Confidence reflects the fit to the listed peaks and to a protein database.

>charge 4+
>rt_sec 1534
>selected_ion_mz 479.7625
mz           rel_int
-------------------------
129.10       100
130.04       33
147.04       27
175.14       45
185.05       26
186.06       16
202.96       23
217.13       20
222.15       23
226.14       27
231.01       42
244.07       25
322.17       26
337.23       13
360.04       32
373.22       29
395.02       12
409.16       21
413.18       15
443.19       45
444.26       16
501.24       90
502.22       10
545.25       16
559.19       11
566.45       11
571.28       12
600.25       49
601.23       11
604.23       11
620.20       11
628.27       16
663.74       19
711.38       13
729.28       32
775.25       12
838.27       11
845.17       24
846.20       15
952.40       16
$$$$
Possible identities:
#1 KDGEEPKPFLFGKPGAAK: probable
Molecular formula: C89H138N22O25
Monoisotopic mass: 1915.0203 Da
Precursor mass error: +0.3 ppm
Bond coverage: 6 of 17
Protein: Nuclear pore complex protein Nup153 (nup153.S, A0A1L8FSD4)
Position in protein: 1124-1141
Residues whose order the peaks leave open: K1-D2, G3-E5, P6-L10, G12-K13, P14-A17
Peak annotations:
ion	m/z
y1	147.04
y5	443.19
y5^2	222.15
y7	628.27
y8	775.25
b2	244.07
b5	559.19
y1-H2O	129.10
b2-H2O	226.14
b4-NH3	413.18
y6 or b10^2	571.28
y5 M+1	444.26

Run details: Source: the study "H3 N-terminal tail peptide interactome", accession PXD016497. Source organism: Xenopus laevis. Streptavidin beads carrying biotinylated H3.3 tail peptides incubated with interphase or mitotic egg extracts, washed, on-bead trypsin/LysC digestion, C18 StageTip desalting; RSLCnano nanoLC coupled to an Orbitrap Fusion Tribrid; Sequest HF search (Proteome Discoverer). Conditions of this sample: material: egg extract; extract: biotinylated H3.3 N-terminal tail peptide pull-down, streptavidin beads. The digesting enzyme was trypsin. Which fragmentation method? HCD. Fragment masses are of low resolution, good to about 0.5 m/z.